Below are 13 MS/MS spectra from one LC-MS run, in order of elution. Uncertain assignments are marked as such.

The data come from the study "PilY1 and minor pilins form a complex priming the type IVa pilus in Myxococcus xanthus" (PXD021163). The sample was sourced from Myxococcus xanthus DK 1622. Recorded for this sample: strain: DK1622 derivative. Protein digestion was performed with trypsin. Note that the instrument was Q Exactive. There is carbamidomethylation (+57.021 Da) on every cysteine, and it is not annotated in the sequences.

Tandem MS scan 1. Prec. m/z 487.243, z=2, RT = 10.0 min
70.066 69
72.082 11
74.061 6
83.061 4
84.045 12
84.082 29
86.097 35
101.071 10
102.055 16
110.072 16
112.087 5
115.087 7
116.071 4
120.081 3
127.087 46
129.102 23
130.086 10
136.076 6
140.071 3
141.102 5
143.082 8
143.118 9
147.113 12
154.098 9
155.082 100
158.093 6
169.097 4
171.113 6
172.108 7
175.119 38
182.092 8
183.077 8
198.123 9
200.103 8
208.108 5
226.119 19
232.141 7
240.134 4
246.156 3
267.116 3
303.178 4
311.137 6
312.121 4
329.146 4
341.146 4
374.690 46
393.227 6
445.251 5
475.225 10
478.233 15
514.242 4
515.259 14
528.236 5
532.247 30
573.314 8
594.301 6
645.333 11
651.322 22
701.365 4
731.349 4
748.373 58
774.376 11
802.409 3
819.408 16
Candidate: GPAPGYQQR
Probability correct: 0.75
Measured neutral mass: 972.471 Da
Interpreted peaks:
m/z 70.066: immonium P
m/z 84.045: immonium Q-NH3
m/z 101.071: immonium Q
m/z 112.087: immonium R-NH3
m/z 127.087: a2
m/z 136.076: immonium Y
m/z 141.102: internal PA-CO
m/z 155.082: b2
m/z 158.093: y1-NH3
m/z 169.097: internal PA
m/z 175.119: y1
m/z 198.123: a3
m/z 208.108: b3-H2O
m/z 226.119: b3
m/z 303.178: y2
m/z 374.690: y6^2
m/z 594.301: y4
m/z 651.322: y5
m/z 731.349: y6-NH3
m/z 748.373: y6
m/z 819.408: y7

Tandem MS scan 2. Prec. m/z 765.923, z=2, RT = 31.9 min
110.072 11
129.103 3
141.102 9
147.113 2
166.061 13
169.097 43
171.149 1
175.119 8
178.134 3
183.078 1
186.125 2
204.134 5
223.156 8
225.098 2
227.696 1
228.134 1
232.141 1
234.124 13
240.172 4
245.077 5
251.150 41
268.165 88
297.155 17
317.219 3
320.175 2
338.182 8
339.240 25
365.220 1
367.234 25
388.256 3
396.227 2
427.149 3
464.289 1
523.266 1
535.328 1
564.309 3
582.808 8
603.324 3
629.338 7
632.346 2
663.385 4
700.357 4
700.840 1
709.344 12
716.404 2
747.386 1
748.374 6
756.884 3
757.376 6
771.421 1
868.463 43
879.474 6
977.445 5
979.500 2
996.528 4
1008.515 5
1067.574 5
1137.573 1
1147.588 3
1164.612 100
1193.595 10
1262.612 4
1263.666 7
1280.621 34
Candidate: PAVVPAQPAAPSQAAR
Probability correct: 0.90
PTMs: none
Theoretical neutral mass: 1529.8314 Da
Measured neutral mass: 1529.831 Da
Residues whose order the peaks leave open: P1-A2, P11-A15
Interpreted peaks:
m/z 141.102: a2
m/z 169.097: b2
m/z 175.119: y1
m/z 240.172: a3
m/z 268.165: b3
m/z 297.155: internal PAQ
m/z 339.240: a4
m/z 367.234: b4
m/z 396.227: internal VPAQ
m/z 464.289: b5
m/z 535.328: b6
m/z 582.808: y12^2
m/z 629.338: y6
m/z 632.346: y13^2
m/z 663.385: b7
m/z 771.421: y8
m/z 868.463: y9
m/z 979.500: y10-NH3
m/z 996.528: y10
m/z 1067.574: y11
m/z 1147.588: y12-NH3
m/z 1164.612: y12
m/z 1263.666: y13
Probable co-eluting peptide: LHSGQEYLSNAVGR, charge 2, m/z 765.89; its peaks: y2 232.141, b2 251.150, b3 338.182, b5 523.266, y6 603.324, y7 716.404, y8 879.474, y9 1008.515, y11 1193.595, y12 1280.621

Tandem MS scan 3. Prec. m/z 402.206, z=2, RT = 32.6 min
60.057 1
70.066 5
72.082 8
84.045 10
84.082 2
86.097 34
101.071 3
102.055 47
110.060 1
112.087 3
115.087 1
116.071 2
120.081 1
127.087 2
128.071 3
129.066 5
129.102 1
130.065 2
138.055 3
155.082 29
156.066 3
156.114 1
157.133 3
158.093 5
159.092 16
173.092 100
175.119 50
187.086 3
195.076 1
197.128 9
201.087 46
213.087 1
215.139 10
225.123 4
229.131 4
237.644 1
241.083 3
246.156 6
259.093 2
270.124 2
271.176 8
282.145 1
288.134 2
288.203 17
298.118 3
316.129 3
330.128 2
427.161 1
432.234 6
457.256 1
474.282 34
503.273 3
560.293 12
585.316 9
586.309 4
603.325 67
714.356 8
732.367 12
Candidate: AENGGSIR
Probability correct: 0.40
Measured neutral mass: 802.397 Da
Interpreted peaks:
m/z 84.045: immonium E-H2O
m/z 86.097: immonium L/I
m/z 102.055: immonium E
m/z 112.087: immonium R-NH3
m/z 158.093: y1-NH3
m/z 173.092: a2
m/z 175.119: y1
m/z 201.087: b2
m/z 271.176: y2-NH3
m/z 288.203: y2
m/z 603.325: y6
m/z 714.356: y7-H2O
m/z 732.367: y7

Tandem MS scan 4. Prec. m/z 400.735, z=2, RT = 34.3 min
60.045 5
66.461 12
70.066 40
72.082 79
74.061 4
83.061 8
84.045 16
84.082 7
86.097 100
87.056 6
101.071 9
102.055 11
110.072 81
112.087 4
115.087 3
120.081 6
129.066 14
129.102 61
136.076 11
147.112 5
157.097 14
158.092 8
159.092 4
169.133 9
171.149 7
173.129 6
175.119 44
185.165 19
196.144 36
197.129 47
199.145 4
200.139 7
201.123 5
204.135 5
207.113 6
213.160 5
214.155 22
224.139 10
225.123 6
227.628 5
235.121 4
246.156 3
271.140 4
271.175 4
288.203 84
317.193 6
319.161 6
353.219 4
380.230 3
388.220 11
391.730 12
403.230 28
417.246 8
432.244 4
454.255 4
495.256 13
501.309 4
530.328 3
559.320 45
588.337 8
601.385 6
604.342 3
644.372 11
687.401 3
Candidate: QIGVDLR
Probability correct: 0.70
Measured neutral mass: 799.455 Da
Interpreted peaks:
m/z 72.082: immonium V
m/z 84.045: immonium Q-NH3
m/z 86.097: immonium L/I
m/z 101.071: a1
m/z 112.087: immonium R-NH3
m/z 129.102: internal GV-CO
m/z 157.097: internal GV
m/z 158.092: y1-NH3
m/z 175.119: y1
m/z 214.155: a2
m/z 224.139: b2-H2O
m/z 225.123: b2-NH3
m/z 271.175: a3
m/z 288.203: y2
m/z 380.230: b4-H2O
m/z 391.730: precursor-H2O^2
m/z 403.230: y3
m/z 495.256: b5-H2O
m/z 559.320: y5

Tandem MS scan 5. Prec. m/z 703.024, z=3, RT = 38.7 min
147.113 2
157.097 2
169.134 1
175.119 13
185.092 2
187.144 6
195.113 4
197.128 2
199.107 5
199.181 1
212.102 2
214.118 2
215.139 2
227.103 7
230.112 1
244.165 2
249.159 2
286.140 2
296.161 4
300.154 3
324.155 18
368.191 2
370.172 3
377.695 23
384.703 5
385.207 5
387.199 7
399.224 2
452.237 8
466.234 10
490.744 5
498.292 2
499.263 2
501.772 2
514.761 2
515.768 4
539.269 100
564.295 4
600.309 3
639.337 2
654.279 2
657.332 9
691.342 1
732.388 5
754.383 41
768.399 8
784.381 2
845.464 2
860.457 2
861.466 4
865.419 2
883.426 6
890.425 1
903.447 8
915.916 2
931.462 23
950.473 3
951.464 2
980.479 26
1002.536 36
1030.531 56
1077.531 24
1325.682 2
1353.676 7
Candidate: PSSARPTAYVPPEPGGGVPDR
Probability correct: 0.90
PTMs: none
Theoretical neutral mass: 2106.0494 Da
Measured neutral mass: 2106.050 Da
Residues whose order the peaks leave open: P1-S2, S3-R5, P6-A8, G16-V18, P19-D20
Interpreted peaks:
m/z 157.097: a2
m/z 169.134: internal VP-CO
m/z 175.119: y1
m/z 185.092: b2
m/z 195.113: internal PP
m/z 197.128: internal VP
m/z 199.107: internal PT
m/z 212.102: internal PGG
m/z 214.118: internal GGV
m/z 227.103: internal PE
m/z 324.155: internal PPE
m/z 368.191: internal PGGGV
m/z 370.172: y3-NH3
m/z 377.695: y8^2
m/z 384.703: b8^2
m/z 387.199: y3
m/z 466.234: b9^2
m/z 490.744: y10^2
m/z 499.263: b5
m/z 515.768: b10^2
m/z 539.269: y11^2
m/z 564.295: b11^2
m/z 600.309: y6
m/z 657.332: y7
m/z 754.383: y8
m/z 768.399: b8
m/z 865.419: y9-H2O
m/z 883.426: y9
m/z 931.462: b9
m/z 980.479: y10
m/z 1002.536: a10
m/z 1030.531: b10
m/z 1077.531: y11
m/z 1325.682: a13
m/z 1353.676: b13

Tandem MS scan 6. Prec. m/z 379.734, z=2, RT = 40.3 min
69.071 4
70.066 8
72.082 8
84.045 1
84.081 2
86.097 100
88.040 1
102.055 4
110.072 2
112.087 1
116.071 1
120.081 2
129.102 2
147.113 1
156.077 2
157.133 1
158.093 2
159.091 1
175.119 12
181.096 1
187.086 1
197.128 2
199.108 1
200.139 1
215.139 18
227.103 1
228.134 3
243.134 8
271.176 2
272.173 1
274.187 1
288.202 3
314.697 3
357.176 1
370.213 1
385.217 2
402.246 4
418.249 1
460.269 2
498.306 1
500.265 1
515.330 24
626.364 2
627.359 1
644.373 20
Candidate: SRLGAVR
Probability correct: 0.65
Other candidates: LEGLGIR isolated at M+1 (0.10)
The fragments do not clearly separate these candidates.
Measured neutral mass: 757.453 Da
Interpreted peaks (best match):
m/z 72.082: immonium V
m/z 86.097: immonium L/I
m/z 112.087: immonium R-NH3
m/z 158.093: y1-NH3
m/z 175.119: y1
m/z 228.134: internal GAV
m/z 274.187: y2
m/z 385.217: y4-NH3
m/z 402.246: y4
m/z 498.306: y5-NH3
m/z 515.330: y5

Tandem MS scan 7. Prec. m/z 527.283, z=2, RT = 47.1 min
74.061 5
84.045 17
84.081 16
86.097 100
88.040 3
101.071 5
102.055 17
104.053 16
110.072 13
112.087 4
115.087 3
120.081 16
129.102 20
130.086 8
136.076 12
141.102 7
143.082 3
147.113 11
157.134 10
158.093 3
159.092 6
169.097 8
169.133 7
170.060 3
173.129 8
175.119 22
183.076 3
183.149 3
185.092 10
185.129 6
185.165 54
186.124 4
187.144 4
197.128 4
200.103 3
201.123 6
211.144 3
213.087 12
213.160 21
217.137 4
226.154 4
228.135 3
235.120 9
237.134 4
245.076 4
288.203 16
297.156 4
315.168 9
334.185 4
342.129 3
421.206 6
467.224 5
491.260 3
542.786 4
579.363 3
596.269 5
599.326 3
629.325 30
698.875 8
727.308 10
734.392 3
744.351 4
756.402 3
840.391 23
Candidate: VLPDPEDLR
Probability correct: 0.70
Measured neutral mass: 1052.551 Da
Interpreted peaks:
m/z 84.045: immonium E-H2O
m/z 86.097: immonium L/I
m/z 88.040: immonium D
m/z 102.055: immonium E
m/z 112.087: immonium R-NH3
m/z 158.093: y1-NH3
m/z 175.119: y1
m/z 183.149: internal LP-CO
m/z 185.092: internal PD-CO
m/z 185.165: a2
m/z 211.144: internal LP
m/z 213.087: internal PD
m/z 213.160: b2
m/z 245.076: internal ED
m/z 288.203: y2
m/z 315.168: y5^2
m/z 342.129: internal DPE
m/z 421.206: y7^2
m/z 629.325: y5
m/z 744.351: y6
Probable co-eluting peptide: VILMEYER, charge 2, m/z 526.78; its peaks: y3 467.224, y4 596.269, y5 727.308, y6 840.391

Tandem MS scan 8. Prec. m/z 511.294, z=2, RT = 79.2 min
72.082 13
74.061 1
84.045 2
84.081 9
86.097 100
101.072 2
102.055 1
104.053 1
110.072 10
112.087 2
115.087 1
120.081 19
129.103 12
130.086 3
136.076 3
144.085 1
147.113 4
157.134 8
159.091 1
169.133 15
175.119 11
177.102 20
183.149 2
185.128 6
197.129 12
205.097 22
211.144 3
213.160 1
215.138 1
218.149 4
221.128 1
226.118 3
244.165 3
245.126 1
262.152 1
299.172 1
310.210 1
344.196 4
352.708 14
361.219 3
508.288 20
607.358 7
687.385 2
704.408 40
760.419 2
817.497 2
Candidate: GFLPVFVSR
Probability correct: 0.90
PTMs: none
Theoretical neutral mass: 1020.5757 Da
Measured neutral mass: 1020.573 Da
Residues whose order the peaks leave open: G1-F2
Interpreted peaks:
m/z 72.082: immonium V
m/z 86.097: immonium L/I
m/z 112.087: immonium R-NH3
m/z 120.081: immonium F
m/z 169.133: internal PV-CO
m/z 175.119: y1
m/z 177.102: a2
m/z 183.149: internal LP-CO
m/z 197.129: internal PV
m/z 205.097: b2
m/z 211.144: internal LP
m/z 245.126: y2-NH3
m/z 262.152: y2
m/z 310.210: internal LPV
m/z 344.196: y3-NH3
m/z 352.708: y6^2
m/z 361.219: y3
m/z 508.288: y4
m/z 607.358: y5
m/z 687.385: y6-NH3
m/z 704.408: y6
m/z 817.497: y7

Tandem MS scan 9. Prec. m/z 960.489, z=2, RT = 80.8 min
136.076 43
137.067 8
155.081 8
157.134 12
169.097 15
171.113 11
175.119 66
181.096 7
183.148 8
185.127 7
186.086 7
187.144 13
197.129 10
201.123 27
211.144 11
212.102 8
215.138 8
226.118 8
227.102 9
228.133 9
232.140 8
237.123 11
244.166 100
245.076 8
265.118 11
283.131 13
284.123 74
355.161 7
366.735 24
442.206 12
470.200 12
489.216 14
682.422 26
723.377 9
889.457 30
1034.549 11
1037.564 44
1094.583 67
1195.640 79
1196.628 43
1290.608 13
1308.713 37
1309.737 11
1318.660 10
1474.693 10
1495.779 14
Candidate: AAPGEWLTGPEEPSPLLR
Probability correct: 0.90
PTMs: none
Theoretical neutral mass: 1918.9789 Da
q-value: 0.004
From protein: Uncharacterized protein (MXAN_2346, Q1D9V7)
Measured neutral mass: 1918.963 Da
Residues whose order the peaks leave open: P3-W6, P10-E12, P13-L17
Interpreted peaks:
m/z 175.119: y1
m/z 226.118: internal APG
m/z 284.123: internal PGE
m/z 355.161: internal APGE
m/z 470.200: internal PGEW
m/z 682.422: y6
m/z 889.457: y16^2
m/z 1037.564: y9
m/z 1094.583: y10
m/z 1195.640: y11
m/z 1308.713: y12

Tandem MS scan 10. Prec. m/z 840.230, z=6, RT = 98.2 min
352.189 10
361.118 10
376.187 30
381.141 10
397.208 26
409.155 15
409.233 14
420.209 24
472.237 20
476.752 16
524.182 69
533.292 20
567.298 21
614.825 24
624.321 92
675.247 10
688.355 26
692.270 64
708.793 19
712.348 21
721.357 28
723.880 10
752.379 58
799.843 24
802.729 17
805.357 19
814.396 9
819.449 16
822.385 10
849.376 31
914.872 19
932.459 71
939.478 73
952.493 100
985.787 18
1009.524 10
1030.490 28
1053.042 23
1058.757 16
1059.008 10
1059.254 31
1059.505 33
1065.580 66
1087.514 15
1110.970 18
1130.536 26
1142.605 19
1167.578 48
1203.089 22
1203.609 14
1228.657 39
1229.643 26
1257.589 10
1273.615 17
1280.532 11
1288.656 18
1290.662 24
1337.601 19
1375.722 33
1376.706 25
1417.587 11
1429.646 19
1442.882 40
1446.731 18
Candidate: unknown
Measured neutral mass: 5035.336 Da

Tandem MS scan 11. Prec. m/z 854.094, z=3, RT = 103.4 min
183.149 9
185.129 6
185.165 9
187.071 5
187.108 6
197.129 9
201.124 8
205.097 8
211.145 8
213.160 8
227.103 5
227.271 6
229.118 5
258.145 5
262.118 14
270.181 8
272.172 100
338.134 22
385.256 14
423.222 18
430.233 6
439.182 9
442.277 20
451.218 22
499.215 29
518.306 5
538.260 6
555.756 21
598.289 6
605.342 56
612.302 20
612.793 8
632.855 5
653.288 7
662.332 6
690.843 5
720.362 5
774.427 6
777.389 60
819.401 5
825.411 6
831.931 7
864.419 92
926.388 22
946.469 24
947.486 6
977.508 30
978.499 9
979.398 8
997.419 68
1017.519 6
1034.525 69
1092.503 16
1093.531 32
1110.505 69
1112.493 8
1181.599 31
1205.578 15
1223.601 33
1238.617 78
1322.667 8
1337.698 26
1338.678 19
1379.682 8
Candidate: PTGPGGADSGEALLVGFGLSGDYGPLR
Probability correct: 0.90
PTMs: none
Theoretical neutral mass: 2559.2605 Da
Measured neutral mass: 2559.260 Da
Residues whose order the peaks leave open: P1-A7, S9-E11, P25-R27
Interpreted peaks:
m/z 183.149: internal PL-CO
m/z 185.129: internal AL
m/z 185.165: internal LV-CO
m/z 187.071: internal AD
m/z 201.124: internal LS
m/z 205.097: internal GF
m/z 211.145: internal PL
m/z 213.160: internal LV
m/z 258.145: internal GLS
m/z 262.118: internal GFG
m/z 270.181: internal LVG
m/z 385.256: y3
m/z 442.277: y4
m/z 538.260: b7
m/z 605.342: y5
m/z 653.288: b8
m/z 720.362: y6
m/z 777.389: y7
m/z 864.419: y8
m/z 926.388: b11
m/z 977.508: y9
m/z 979.398: b12-H2O
m/z 997.419: b12
m/z 1034.525: y10
m/z 1092.503: b13-H2O
m/z 1110.505: b13
m/z 1181.599: y11
m/z 1205.578: b14-H2O
m/z 1223.601: b14
m/z 1238.617: y12
m/z 1322.667: b15
m/z 1337.698: y13
m/z 1379.682: b16

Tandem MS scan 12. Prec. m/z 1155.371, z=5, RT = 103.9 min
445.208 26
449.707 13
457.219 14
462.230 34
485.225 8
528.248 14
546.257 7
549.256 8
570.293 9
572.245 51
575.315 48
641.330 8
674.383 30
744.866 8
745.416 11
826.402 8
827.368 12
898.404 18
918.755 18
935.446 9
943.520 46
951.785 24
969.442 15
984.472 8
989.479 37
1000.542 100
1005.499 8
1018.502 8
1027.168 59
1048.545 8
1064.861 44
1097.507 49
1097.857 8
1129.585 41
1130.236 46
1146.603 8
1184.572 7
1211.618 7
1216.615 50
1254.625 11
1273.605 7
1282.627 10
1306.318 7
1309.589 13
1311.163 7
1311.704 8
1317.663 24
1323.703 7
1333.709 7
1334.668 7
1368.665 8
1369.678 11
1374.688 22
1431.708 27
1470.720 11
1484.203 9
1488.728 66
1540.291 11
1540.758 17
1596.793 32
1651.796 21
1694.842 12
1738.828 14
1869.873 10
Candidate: unknown
Measured neutral mass: 5771.819 Da

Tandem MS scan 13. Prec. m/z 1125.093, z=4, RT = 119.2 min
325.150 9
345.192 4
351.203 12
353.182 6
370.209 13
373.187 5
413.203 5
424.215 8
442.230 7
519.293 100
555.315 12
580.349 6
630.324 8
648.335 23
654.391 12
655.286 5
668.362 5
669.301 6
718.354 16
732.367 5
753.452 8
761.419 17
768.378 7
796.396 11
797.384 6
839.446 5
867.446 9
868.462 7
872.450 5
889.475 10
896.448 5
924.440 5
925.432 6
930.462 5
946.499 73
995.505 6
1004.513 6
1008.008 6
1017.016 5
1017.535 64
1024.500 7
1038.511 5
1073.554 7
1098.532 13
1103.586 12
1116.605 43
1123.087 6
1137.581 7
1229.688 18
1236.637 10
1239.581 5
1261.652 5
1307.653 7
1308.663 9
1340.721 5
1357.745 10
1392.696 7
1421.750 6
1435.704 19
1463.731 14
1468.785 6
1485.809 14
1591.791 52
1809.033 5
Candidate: GVPVSEVAQHVGTMAQPGSTVLVVDDDPLIQQLVAGQLEPAGFK
Probability correct: 0.90
PTMs: none
Theoretical neutral mass: 4496.3261 Da
Measured neutral mass: 4496.343 Da
Residues whose order the peaks leave open: G1-V7, A8-H10, G12-T13, P17-V21, V24-D27, P28-I30, P40-A41, G42-K44
Interpreted peaks:
m/z 351.203: y3
m/z 370.209: internal IQQ
m/z 373.187: internal PAGF
m/z 413.203: internal PVSE
m/z 442.230: internal PGSTV
m/z 519.293: y5
m/z 555.315: internal PGSTVL
m/z 580.349: internal PLIQQ
m/z 630.324: y6-H2O
m/z 648.335: y6
m/z 668.362: b7
m/z 732.367: b15^2
m/z 761.419: y7
m/z 796.396: b16^2
m/z 872.450: y8-NH3
m/z 889.475: y8
m/z 946.499: y9
m/z 1004.513: b10
m/z 1008.008: b21-H2O^2
m/z 1017.016: b21^2
m/z 1017.535: y10
m/z 1073.554: b22^2
m/z 1103.586: b11
m/z 1116.605: y11
m/z 1123.087: b23^2
m/z 1229.688: y12
m/z 1261.652: b13
m/z 1340.721: y13-NH3
m/z 1357.745: y13
m/z 1392.696: b14
m/z 1463.731: b15
m/z 1468.785: y14-NH3
m/z 1485.809: y14
m/z 1591.791: b16
m/z 1809.033: y17